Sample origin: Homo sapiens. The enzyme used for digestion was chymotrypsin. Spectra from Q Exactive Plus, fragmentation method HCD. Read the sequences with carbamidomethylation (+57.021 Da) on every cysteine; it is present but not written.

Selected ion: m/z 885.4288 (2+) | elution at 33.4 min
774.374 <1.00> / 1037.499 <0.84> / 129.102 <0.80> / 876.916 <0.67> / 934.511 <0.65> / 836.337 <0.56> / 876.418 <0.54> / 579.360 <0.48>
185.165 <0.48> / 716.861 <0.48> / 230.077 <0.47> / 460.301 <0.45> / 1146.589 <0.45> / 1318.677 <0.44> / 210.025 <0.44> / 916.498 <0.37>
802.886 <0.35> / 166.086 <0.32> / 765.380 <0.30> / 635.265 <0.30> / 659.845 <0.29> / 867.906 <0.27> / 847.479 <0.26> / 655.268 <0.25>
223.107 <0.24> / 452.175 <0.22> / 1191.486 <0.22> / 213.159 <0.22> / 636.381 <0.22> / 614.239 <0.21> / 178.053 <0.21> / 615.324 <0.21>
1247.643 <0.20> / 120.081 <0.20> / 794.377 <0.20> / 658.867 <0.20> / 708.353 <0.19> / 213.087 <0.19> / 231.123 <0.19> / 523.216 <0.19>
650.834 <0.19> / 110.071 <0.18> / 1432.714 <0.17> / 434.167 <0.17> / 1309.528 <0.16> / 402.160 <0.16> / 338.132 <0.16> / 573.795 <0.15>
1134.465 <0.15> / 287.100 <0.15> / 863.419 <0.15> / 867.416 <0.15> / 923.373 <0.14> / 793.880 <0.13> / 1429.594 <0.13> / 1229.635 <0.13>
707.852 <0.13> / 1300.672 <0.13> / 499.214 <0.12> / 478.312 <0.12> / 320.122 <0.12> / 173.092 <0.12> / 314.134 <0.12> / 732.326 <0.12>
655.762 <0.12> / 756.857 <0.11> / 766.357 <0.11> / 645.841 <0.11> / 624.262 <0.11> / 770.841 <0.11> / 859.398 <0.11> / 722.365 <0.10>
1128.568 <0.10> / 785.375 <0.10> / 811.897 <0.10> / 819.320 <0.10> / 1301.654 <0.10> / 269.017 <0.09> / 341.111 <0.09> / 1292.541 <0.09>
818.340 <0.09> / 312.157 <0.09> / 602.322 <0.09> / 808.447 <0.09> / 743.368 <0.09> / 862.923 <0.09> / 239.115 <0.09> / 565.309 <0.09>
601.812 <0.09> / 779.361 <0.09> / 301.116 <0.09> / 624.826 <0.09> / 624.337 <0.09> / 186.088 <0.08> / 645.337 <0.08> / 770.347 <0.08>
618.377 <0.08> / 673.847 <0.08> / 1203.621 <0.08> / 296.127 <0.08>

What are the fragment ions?
y1 = 166.086; y2 = 223.107; y3 = 338.132; y4 = 452.175; y5 = 523.216; y6 = 624.262; y8 = 836.337; y9 = 923.373; y11 = 1134.465; y12 = 1191.486; y13 = 1292.541; y14 = 1429.594; y15 2+ = 779.361; b2 = 213.159; b4 = 478.312; b5 = 579.360; b6 = 636.381; b8 = 847.479; b9 = 934.511; b11 = 1146.589; b11 2+ = 573.795; b12 = 1247.643; b13 = 1318.677; b13 2+ = 659.845; b14 = 1432.714; b14 2+ = 716.861; b15 2+ = 774.374; b16 2+ = 802.886; y3-H2O = 320.122; y4-H2O = 434.167; y8-H2O = 818.340; y8-NH3 = 819.320; y15-H2O 2+ = 770.347; y15-NH3 2+ = 770.841; b4-H2O = 460.301; b6-H2O = 618.377; b9-H2O = 916.498; b11-H2O = 1128.568; b12-H2O = 1229.635; b12-H2O 2+ = 615.324; b13-H2O = 1300.672; b13-NH3 = 1301.654; b13-H2O 2+ = 650.834; b14-H2O 2+ = 707.852; b14-NH3 2+ = 708.353; b15-H2O 2+ = 765.380; b16-H2O 2+ = 793.880; b16-NH3 2+ = 794.377; a2 = 185.165; prec-H2O 2+ = 876.418; prec-NH3 2+ = 876.916; int. TA = 173.092; int. AN = 186.088; int. PD = 213.087; int. ND = 230.077; int. HT = 239.115; int. NDG = 287.100; int. AND = 301.116; int. PDT = 314.134; int. DTAN = 402.160; int. PDTAN = 499.214; int. PDTAND = 614.239; immonium H = 110.071; immonium F = 120.081

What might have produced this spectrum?
1. VLKHTGPNSPDTANDGF (prob. 0.99)

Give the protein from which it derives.
Heterogeneous nuclear ribonucleoprotein H (HNRNPH1, P31943), residues 96 to 112; number of other genes with the same peptide: 1.

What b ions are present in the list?
b2, b4, b5, b6, b8, b9, b11, b12, b13, b14, b15 and b16.

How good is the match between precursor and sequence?
The computed m/z is 885.4263; the error is therefore +2.8 ppm.

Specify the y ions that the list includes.
y1, y2, y3, y4, y5, y6, y8, y9, y11, y12, y13, y14 and y15.